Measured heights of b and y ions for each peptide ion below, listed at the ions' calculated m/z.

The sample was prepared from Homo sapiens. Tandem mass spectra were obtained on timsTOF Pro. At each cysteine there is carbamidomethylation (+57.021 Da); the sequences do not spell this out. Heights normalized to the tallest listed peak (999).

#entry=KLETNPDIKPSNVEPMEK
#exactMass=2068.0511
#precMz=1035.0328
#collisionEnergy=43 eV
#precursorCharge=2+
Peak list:
276.155 : 464 = y2 | 504.249 : 999 = y4 | 586.320 : 703 = b5 | 683.372 : 746 = b6 |
798.399 : 155 = b7 | 911.483 : 324 = b8 | 1030.487 : 324 = y9 | 1039.578 : 394 = b9 |
1565.817 : 155 = b14

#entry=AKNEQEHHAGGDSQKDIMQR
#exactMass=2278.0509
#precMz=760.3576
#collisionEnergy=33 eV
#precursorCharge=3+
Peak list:
503.261 : 999 = y8 2+ | 523.244 : 771 = b9 2+ | 547.302 : 243 = y4 | 560.774 : 814 = y9 2+ |
571.283 : 471 = b5 | 637.779 : 457 = b12 2+ | 653.314 : 614 = y12 2+ | 662.329 : 385 = y5 |
809.372 : 842 = b15 2+ | 837.385 : 542 = b7 | 866.885 : 414 = b16 2+ | 918.483 : 856 = y7 |
923.427 : 457 = b17 2+ | 983.445 : 714 = y17 2+ | 1040.467 : 143 = y18 2+ | 1120.542 : 428 = y9

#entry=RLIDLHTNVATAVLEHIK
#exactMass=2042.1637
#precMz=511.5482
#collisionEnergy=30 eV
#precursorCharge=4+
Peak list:
374.727 : 380 = b6 2+ | 383.277 : 696 = b3 | 397.256 : 438 = y3 | 425.251 : 84 = b7 2+ |
482.272 : 999 = b8 2+ | 498.303 : 464 = b4 | 526.298 : 348 = y4 | 531.806 : 677 = b9 2+ |
567.325 : 638 = b10 2+ | 611.388 : 528 = b5 | 617.849 : 264 = b11 2+ | 639.382 : 200 = y5 |
738.451 : 400 = y6 | 748.446 : 148 = b6 | 759.444 : 245 = b14 2+ | 809.488 : 297 = y7 |
849.494 : 71 = b7 | 910.536 : 71 = y8 | 963.537 : 251 = b8 | 981.573 : 142 = y9 |
1133.643 : 316 = b10

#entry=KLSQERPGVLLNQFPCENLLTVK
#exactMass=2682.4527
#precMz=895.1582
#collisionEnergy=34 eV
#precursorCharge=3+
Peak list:
329.218 : 213 = b3 | 347.229 : 330 = y3 | 460.313 : 136 = y4 | 537.287 : 456 = y9 2+ |
554.827 : 592 = b10 2+ | 586.320 : 107 = b5 | 610.821 : 126 = y10 2+ | 611.369 : 407 = b11 2+ |
668.391 : 398 = b12 2+ | 674.850 : 378 = y11 2+ | 687.440 : 97 = y6 | 731.872 : 349 = y12 2+ |
732.420 : 485 = b13 2+ | 805.954 : 979 = b14 2+ | 816.483 : 107 = y7 | 839.473 : 378 = b7 |
894.490 : 427 = y15 2+ | 896.495 : 999 = b8 | 934.496 : 291 = b16 2+ | 971.527 : 689 = y17 2+ |
976.513 : 204 = y8 | 995.563 : 466 = b9 | 1049.578 : 340 = y18 2+ | 1073.566 : 446 = y9 |
1114.099 : 107 = y19 2+ | 1169.123 : 204 = b20 2+ | 1220.634 : 437 = y10 | 1221.644 : 271 = y21 2+

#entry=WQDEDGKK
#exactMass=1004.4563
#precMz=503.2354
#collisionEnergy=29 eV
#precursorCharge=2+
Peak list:
275.208 : 385 = y2 | 315.145 : 874 = b2 | 332.229 : 624 = y3 | 430.172 : 333 = b3 |
447.256 : 552 = y4 | 559.215 : 406 = b4 | 576.299 : 427 = y5 | 691.326 : 999 = y6 |
819.384 : 458 = y7

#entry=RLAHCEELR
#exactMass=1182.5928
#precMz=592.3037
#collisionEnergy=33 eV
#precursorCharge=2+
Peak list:
270.192 : 336 = b2 | 288.203 : 999 = y2 | 417.246 : 369 = y3 | 478.288 : 319 = b4 |
638.319 : 210 = b5 | 706.319 : 420 = y5 | 767.362 : 109 = b6 | 843.378 : 663 = y6 |
896.404 : 185 = b7 | 914.415 : 588 = y7 | 1027.499 : 369 = y8

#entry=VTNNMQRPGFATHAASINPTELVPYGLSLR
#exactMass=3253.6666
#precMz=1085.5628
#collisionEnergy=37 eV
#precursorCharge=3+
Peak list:
375.235 : 390 = y3 | 545.341 : 356 = y5 | 763.370 : 919 = b14 2+ | 798.889 : 678 = b15 2+ |
805.457 : 655 = y7 | 842.405 : 299 = b16 2+ | 898.947 : 241 = b17 2+ | 955.968 : 689 = b18 2+ |
1017.609 : 597 = y9 | 1055.018 : 264 = b20 2+ | 1055.568 : 115 = y20 2+ | 1129.102 : 528 = y21 2+ |
1176.082 : 115 = b22 2+ | 1206.140 : 230 = y23 2+ | 1225.616 : 999 = b23 2+ | 1344.752 : 562 = y12 |
1348.219 : 368 = y25 2+

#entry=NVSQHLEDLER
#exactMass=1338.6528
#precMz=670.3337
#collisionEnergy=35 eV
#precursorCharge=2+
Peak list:
301.151 : 178 = b3 | 417.246 : 684 = y3 | 532.273 : 315 = y4 | 566.268 : 397 = b5 |
661.315 : 999 = y5 | 679.352 : 903 = b6 | 774.399 : 917 = y6 | 808.395 : 329 = b7 |
911.458 : 780 = y7 | 923.422 : 301 = b8 | 1039.517 : 356 = y8 | 1126.549 : 780 = y9

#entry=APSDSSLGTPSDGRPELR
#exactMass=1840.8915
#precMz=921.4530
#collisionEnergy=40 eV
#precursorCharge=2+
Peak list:
514.298 : 999 = y4 | 658.304 : 708 = b7 | 715.326 : 291 = b8 | 727.421 : 721 = y6 |
913.426 : 544 = b10 | 1115.485 : 506 = b12

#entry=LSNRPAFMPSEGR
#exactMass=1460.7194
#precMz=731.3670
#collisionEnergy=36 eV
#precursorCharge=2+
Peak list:
232.140 : 999 = y2 | 361.183 : 279 = y3 | 448.215 : 180 = y4 | 471.267 : 467 = b4 |
545.268 : 516 = y5 | 568.320 : 213 = b5 | 639.357 : 491 = b6 | 676.308 : 573 = y6 |
786.426 : 385 = b7 | 823.377 : 745 = y7 | 894.414 : 82 = y8 | 917.466 : 540 = b8 |
991.467 : 540 = y9 | 1230.594 : 197 = b11 | 1287.615 : 90 = b12

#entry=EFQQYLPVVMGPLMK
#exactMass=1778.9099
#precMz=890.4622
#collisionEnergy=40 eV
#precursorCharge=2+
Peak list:
488.290 : 380 = y4 | 533.235 : 412 = b4 | 545.312 : 602 = y5 | 676.352 : 698 = y6 |
696.299 : 999 = b5 | 775.420 : 587 = y7 | 809.383 : 983 = b6 | 874.489 : 602 = y8 |
971.542 : 317 = y9 | 1084.626 : 555 = y10 | 1104.572 : 159 = b9 | 1247.689 : 349 = y11

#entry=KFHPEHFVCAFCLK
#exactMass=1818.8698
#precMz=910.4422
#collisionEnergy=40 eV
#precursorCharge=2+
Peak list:
260.197 : 643 = y2 | 413.230 : 390 = b3 | 420.228 : 999 = y3 | 639.325 : 559 = b5 |
776.384 : 169 = b6 | 798.364 : 796 = y6 | 1560.688 : 169 = b12